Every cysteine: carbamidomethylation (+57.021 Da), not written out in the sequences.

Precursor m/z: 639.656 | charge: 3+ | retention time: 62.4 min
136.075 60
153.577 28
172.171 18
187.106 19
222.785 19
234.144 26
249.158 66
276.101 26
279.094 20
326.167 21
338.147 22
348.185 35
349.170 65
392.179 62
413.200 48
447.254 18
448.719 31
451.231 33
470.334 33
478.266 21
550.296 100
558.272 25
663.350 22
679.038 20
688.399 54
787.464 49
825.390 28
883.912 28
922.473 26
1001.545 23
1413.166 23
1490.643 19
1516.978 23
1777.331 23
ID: HEAIVM(+15.99)QAVSATGQLMSK
Confidence: very high, 99%
PTMs: oxidation on M6
Molecular formula: C80H137N23O27S2
Calculated mass: 1915.9496 Da
Bonds covered: 10 of 17
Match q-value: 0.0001
Protein: Pyruvate:ferredoxin oxidoreductase epsilon subunit (porE, A0A0K2G8E5)
Residues: 62-79
Organism: Nitrospira moscoviensis
Observed mass: 1915.946 Da
Stretches of unproven order: H1-A3, S10-T12, G13-Q14, L15-M16, S17-K18
Ions assigned: 234.144 [y2] | 338.147 [b3] | 349.170 [b6 2+] | 413.200 [b7 2+] | 448.719 [b8 2+] | 451.231 [b4] | 478.266 [y4] | 550.296 [b5] | 663.350 [y6] | 825.390 [b7] | 922.473 [y9]
Probably co-isolated: LYDVVGIAVNSK (2+, m/z 639.36): 392.179 [b3] | 447.254 [y4] | 688.399 [y7] | 787.464 [y8]

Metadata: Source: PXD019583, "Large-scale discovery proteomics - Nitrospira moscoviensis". This one is from Nitrospira moscoviensis. The peptides result from digestion with trypsin. Instrument of acquisition: Q Exactive.